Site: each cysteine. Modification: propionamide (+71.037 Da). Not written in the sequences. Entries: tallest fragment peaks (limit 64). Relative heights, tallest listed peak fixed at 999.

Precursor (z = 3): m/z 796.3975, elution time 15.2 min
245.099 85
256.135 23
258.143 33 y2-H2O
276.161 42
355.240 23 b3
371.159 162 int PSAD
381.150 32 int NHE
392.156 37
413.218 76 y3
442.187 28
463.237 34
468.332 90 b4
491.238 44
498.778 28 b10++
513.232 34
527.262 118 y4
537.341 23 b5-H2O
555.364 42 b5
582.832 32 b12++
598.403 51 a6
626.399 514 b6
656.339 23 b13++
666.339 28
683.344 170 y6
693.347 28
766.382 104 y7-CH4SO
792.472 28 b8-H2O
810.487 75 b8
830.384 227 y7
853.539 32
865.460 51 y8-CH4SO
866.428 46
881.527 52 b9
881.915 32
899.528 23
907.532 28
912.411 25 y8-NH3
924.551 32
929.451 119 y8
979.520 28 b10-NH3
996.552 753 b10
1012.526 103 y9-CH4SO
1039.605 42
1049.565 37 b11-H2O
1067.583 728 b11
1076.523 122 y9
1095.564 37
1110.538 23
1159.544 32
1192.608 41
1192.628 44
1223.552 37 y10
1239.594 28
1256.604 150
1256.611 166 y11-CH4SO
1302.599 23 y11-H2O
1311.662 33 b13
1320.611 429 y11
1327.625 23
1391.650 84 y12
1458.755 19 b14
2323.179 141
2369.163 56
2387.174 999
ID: RVVISAPSADAPM[Oxidation]FVM[Oxidation]GVNHEK, 99%
Molecular formula: C103H167N29O32S2; Monoisotopic mass: 2386.1773 Da; Precursor error: -2.8 ppm; Cleavages seen: 15 of 21; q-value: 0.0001; Neutral mass: 2386.171 Da; Order not fixed by the main ion series: R1-V3, P7-S8, G17-V18, H20-K22

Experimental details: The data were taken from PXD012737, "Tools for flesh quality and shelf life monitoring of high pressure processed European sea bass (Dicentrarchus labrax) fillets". Sample from Dicentrarchus labrax. The study tests how high pressure processing (600 MPa, 25 °C, 5 min) affects the quality and shelf life of European sea bass fillets stored at 2 °C, compared with unprocessed control fillets. Label-free SWATH-MS proteomics was run on pooled myofibrillar and sarcoplasmic protein extracts from control and processed fillets after short-term and long-term storage. enzyme=trypsin. For these measurements the instrument was TripleTOF 5600.